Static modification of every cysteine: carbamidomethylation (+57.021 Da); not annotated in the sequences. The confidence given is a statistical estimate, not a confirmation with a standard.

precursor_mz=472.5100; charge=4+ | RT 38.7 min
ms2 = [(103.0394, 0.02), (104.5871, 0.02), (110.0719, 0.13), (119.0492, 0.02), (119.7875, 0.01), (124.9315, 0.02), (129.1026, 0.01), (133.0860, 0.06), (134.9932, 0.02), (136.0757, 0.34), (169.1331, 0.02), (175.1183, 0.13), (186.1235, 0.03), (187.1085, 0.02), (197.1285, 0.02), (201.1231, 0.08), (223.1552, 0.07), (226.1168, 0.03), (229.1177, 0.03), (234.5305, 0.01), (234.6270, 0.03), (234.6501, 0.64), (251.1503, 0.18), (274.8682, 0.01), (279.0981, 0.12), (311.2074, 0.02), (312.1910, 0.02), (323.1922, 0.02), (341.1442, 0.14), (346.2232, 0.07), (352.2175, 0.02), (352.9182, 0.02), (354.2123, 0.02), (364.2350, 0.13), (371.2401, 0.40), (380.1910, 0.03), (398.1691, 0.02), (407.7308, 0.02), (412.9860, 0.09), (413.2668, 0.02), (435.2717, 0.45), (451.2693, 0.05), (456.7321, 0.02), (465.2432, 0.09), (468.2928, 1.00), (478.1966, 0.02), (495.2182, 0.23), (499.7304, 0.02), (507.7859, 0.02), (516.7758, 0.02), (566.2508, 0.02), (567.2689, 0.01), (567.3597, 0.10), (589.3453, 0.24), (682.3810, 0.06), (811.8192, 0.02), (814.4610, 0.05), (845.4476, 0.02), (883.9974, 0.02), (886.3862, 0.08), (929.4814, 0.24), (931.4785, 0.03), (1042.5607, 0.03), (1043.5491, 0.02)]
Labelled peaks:
| m/z | ion |
|---|---|
| 175.12 | y1 |
| 371.24 | y3 |
| 186.12 | y3(2+) |
| 468.29 | y4 |
| 234.65 | y4(2+) |
| 567.36 | y5 |
| 682.38 | y6 |
| 845.45 | y7 |
| 251.15 | b2 |
| 364.24 | b3 |
| 435.27 | b4 |
| 589.35 | b6 |
| 814.46 | b8 |
| 407.73 | b8(2+) |
| 929.48 | b9 |
| 465.24 | b9(2+) |
| 1042.56 | b10 |
| 354.21 | y3-NH3 |
| 451.27 | y4-NH3 |
| 346.22 | b3-H2O |
| 456.73 | b9-NH3(2+) |
| 223.16 | a2 |
| 169.13 | VP-CO internal |
| 197.13 | VP internal |
| 201.12 | DI-CO internal |
| 226.12 | PQ internal |
| 229.12 | DI internal |
| 279.10 | YD internal |
| 341.14 | PQD internal |
| 380.19 | PGPQ internal |
| 398.17 | GPQD internal |
| 495.22 | PGPQD internal |
| 110.07 | immonium H |
| 136.08 | immonium Y |
Potential peptides: {"HLLAPGPQDIYDVPPVR": 0.99}
Calculated mass: 1886.0050 Da
Mass error: +3.1 ppm
Matched intensity: 88%
Bonds covered: 12 of 16
Taxon: Homo sapiens
Precursor neutral mass: 1886.011 Da
Residues whose order the peaks leave open: H1-L2, P5-G6, P7-Q8, P15-V16

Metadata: Sampled organism(s): Homo sapiens. Cleaved with trypsin. Ions fragmented via HCD.